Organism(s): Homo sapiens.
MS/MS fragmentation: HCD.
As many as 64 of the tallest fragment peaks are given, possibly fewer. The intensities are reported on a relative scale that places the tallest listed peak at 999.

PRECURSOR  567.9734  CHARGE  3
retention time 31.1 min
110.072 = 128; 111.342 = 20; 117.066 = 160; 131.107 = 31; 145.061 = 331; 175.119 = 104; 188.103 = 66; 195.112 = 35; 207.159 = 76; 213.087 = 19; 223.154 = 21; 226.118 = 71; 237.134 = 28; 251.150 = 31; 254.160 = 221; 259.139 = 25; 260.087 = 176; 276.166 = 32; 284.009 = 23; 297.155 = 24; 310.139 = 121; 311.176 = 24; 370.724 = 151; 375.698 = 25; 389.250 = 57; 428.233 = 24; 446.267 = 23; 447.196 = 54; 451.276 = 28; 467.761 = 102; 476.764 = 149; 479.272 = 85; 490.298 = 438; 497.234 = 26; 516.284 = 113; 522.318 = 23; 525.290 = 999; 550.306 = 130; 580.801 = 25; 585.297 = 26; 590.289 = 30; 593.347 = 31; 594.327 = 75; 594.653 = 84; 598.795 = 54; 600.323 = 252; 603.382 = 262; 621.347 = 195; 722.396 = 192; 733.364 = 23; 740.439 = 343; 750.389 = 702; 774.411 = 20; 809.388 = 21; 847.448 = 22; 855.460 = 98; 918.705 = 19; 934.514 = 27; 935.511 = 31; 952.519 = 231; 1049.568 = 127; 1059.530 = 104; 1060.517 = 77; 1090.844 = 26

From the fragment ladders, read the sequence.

For the precursor at m/z 567.9734 in charge state 3+, the neutral mass is 1700.898 Da.

y ladder, read from the C-terminal end, beginning with water plus a proton (19.018):
y1 175.119: +156.101 = R
y2 276.166: +101.047 = T
y3 389.250: +113.084 = L/I
y4 490.298: +101.048 = T
y5 603.382: +113.084 = L/I
y6 740.439: +137.057 = H
y7 855.460: +115.021 = D
y8 952.519: +97.059 = P
y9 1049.568: +97.049 = P
Delta (MH+ - last y): 652.34 = a stretch that the mass alone does not identify

Beginning at a proton (1.007), read the b ions from the N-terminus:
b2 254.160: +253.153 = maybe P + R; order not shown
b ion 750.389: +496.229 = a stretch that the mass alone does not identify
b ion 847.448: +97.059 = P

Between the cleavages of b 254.160 and y 1049.568, by the precursor mass: 399.18 = a stretch that the mass alone does not identify

So far the sequence reads {253.153}{399.18}PPDHLTLTR, with masses in place of the unread parts. L stands for leucine or isoleucine, which have the same mass.

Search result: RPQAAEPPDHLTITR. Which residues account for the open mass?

253.153 Da is RP, whose residues add up to 253.154.
399.18 Da is QAAE, whose residues add up to 399.175.
The peptide's calculated mass is 1700.896 Da.

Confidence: 99%
Ions assigned:
  525.290 y9^2
  750.389 b7
  490.298 y4
  740.439 y6
  603.382 y5
  952.519 y8
  254.160 b2
  722.396 a7
  370.724 y6^2
  476.764 y8^2
  110.072 imm(H)
  1049.568 y9
  310.139 PPD internal
  516.284 y9-H2O^2
  175.119 y1
  467.761 y8-H2O^2
  855.460 y7
  226.118 PQ internal
  389.250 y3
  447.196 PPDH internal
  195.112 PP internal
  276.166 y2
  251.150 HL internal
  935.511 y8-H2O 13C
  237.134 b2-NH3
  934.514 y8-H2O
  497.234 PQAAE internal
  375.698 b7^2
  259.139 y2-NH3
  580.801 y10-H2O^2
  428.233 y7^2
  297.155 PQA internal
  733.364 b7-NH3
  847.448 b8
  223.154 HL-CO internal
  213.087 PD internal